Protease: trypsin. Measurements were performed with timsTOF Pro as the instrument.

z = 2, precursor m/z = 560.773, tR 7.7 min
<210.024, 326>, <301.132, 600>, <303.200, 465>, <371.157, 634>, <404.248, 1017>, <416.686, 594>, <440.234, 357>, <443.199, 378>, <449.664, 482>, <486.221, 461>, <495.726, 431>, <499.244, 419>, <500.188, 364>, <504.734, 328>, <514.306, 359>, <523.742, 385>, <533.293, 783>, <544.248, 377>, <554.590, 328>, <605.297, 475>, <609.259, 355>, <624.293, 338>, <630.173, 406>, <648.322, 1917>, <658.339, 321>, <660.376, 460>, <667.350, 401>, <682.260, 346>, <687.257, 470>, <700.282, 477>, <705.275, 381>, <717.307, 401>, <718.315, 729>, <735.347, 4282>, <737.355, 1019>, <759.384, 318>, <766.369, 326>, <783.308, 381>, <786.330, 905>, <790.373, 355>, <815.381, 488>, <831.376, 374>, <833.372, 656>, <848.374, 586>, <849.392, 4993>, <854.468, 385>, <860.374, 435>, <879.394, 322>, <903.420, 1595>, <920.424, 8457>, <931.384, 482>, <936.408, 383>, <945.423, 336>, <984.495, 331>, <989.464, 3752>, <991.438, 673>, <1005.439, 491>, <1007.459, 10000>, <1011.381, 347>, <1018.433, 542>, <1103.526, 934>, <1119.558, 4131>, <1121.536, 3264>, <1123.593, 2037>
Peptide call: ISANSDETVGK (confident)
Mods: none
Calculated mass: 1119.5408 Da
Observed mass: 1119.531 Da
Stretches of unproven order: V9-K11
Explained peaks:
<210.024, 326> <?>, <301.132, 600> <?>, <303.200, 465> <y3>, <371.157, 634> <?>, <404.248, 1017> <y4>, <416.686, 594> <y8-17(2+)>, <440.234, 357> <?>, <443.199, 378> <?>, <449.664, 482> <?>, <486.221, 461> <?>, <495.726, 431> <y10-17(2+)>, <499.244, 419> <?>, <500.188, 364> <?>, <504.734, 328> <?>, <514.306, 359> <?>, <523.742, 385> <?>, <533.293, 783> <y5>, <544.248, 377> <?>, <554.590, 328> <?>, <605.297, 475> <?>, <609.259, 355> <?>, <624.293, 338> <?>, <630.173, 406> <?>, <648.322, 1917> <y6>, <658.339, 321> <?>, <660.376, 460> <?>, <667.350, 401> <?>, <682.260, 346> <?>, <687.257, 470> <?>, <700.282, 477> <b7-17>, <705.275, 381> <?>, <717.307, 401> <b7>, <718.315, 729> <y7-17>, <735.347, 4282> <y7>, <737.355, 1019> <?>, <759.384, 318> <?>, <766.369, 326> <?>, <783.308, 381> <?>, <786.330, 905> <?>, <790.373, 355> <?>, <815.381, 488> <?>, <831.376, 374> <y8-18>, <833.372, 656> <?>, <848.374, 586> <?>, <849.392, 4993> <y8>, <854.468, 385> <?>, <860.374, 435> <?>, <879.394, 322> <?>, <903.420, 1595> <y9-17>, <920.424, 8457> <y9>, <931.384, 482> <?>, <936.408, 383> <?>, <945.423, 336> <?>, <984.495, 331> <?>, <989.464, 3752> <y10-18>, <991.438, 673> <?>, <1005.439, 491> <?>, <1007.459, 10000> <y10>, <1011.381, 347> <?>, <1018.433, 542> <?>, <1103.526, 934> <?>, <1119.558, 4131> <?>, <1121.536, 3264> <?>, <1123.593, 2037> <?>